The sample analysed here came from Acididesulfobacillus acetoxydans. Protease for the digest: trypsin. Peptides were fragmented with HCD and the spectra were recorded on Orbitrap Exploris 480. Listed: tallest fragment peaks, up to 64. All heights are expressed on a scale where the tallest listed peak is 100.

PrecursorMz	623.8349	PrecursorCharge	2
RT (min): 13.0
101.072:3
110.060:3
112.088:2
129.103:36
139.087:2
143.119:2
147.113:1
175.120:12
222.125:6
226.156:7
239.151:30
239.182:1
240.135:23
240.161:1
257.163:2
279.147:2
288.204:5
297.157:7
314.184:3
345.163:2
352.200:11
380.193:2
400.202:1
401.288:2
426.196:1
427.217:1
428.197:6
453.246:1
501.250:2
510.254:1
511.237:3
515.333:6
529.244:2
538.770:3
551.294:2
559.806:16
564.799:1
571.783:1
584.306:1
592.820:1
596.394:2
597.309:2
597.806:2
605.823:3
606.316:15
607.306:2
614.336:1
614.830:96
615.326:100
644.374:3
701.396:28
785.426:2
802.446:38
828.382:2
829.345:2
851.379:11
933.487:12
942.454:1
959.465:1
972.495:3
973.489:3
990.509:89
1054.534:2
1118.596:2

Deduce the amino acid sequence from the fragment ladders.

Precursor neutral mass is 1245.655 Da (m/z 623.8349, charge state 2+).

y ladder as read from the C-terminus, with water plus a proton (19.018) as the base:
y1 175.120: +156.102 = R
y2 288.204: +113.084 = L/I
y3 401.288: +113.084 = L/I
y4 515.333: +114.045 = N
y5 644.374: +129.041 = E
y6 701.396: +57.022 = G
y7 802.446: +101.050 = T
y8 933.487: +131.041 = M
y9 990.509: +57.022 = G
y10 1118.596: +128.087 = K
The whole peptide (MH+) lies 128.07 above the last y ion, matching Q

b fragments, read from the N-terminus, starting with one proton (1.007):
b2 257.163: +256.156 = a mass that would fit K + Q
b3 314.184: +57.021 = G
b ion 959.465: +645.281 = an unread stretch
Last b -> MH+ - H2O (whole peptide): 269.19 = a mass that would fit L/I + R

Match = QKGMTGENLLR, mass (calc.) = 1245.650 Da. Note that the steps do not separate L from I.

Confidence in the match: secure
Matched peaks:
m/z 615.326: p-NH3++
m/z 614.830: p-H2O++
m/z 990.509: y9
m/z 802.446: y7
m/z 239.151: b2-H2O
m/z 701.396: y6
m/z 240.135: b2-NH3
m/z 559.806: y10++
m/z 933.487: y8
m/z 175.120: y1
m/z 297.157: b3-NH3
m/z 428.197: b4-NH3
m/z 515.333: y4
m/z 288.204: y2
m/z 101.072: a1
m/z 644.374: y5
m/z 973.489: y9-NH3
m/z 314.184: b3
m/z 972.495: y9-H2O
m/z 257.163: b2
m/z 1054.534: b10-H2O
m/z 529.244: b5-NH3
m/z 401.288: y3
m/z 1118.596: y10
m/z 551.294: y10-NH3++
m/z 112.088: R-NH3 immonium
m/z 785.426: y7-NH3
m/z 427.217: b4-H2O
m/z 959.465: b9